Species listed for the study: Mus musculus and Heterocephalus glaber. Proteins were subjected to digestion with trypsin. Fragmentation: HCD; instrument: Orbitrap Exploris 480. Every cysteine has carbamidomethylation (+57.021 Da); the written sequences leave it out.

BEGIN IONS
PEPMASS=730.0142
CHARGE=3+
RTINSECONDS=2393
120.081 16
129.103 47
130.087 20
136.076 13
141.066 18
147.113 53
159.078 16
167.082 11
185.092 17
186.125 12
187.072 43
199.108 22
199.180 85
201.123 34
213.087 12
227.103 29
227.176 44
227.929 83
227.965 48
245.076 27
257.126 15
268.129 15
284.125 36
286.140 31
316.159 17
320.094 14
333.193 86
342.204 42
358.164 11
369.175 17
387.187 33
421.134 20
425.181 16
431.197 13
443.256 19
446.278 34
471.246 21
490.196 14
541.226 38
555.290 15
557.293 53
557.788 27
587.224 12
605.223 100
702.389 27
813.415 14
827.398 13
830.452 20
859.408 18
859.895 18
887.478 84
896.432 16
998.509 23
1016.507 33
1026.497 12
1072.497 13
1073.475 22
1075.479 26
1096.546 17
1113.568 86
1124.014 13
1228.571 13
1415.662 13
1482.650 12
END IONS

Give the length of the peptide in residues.
The peptide has 19 residues.

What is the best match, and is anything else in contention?
LLDEPSTGM(ox)DPEGQQQIWK
Estimated confidence: fairly high
Close rivals: none in contention

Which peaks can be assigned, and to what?
- y1, 147.113
- y2, 333.193
- y3, 446.278
- y5, 702.389
- y6, 830.452
- y7, 887.478
- y8, 1016.507
- y9, 1113.568
- y9(2+), 557.293
- y15(2+), 859.408
- b2, 227.176
- b3, 342.204
- b4, 471.246
- b8, 813.415
- b10, 1075.479
- y1-H2O, 129.103
- y1-NH3, 130.087
- y8-H2O, 998.509
- y9-NH3, 1096.546
- y15-CH4SO(2+), 827.398
- b9-CH4SO, 896.432
- a2, 199.180
- int TG-H2O, 141.066
- int TG, 159.078
- int PS-H2O, 167.082
- int PS, 185.092
- int EG, 187.072
- int EP-CO, 199.108
- int DP, 213.087
- int EP, 227.103
- int DE, 245.076
- int QQ, 257.126
- int PST-H2O, 268.129
- int PEG, 284.125
- int PST, 286.140
- int GM(ox)D, 320.094
- int LDE, 358.164
- int PSTGM(ox), 490.196
- int PSTGM(ox)D, 605.223

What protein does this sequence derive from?
ATP-binding cassette sub-family A member 8 (ABCA8, A0A0P6IZU0, Heterocephalus glaber), residues 1437 to 1455; number of other genes with the same peptide: 2.

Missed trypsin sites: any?
There are none.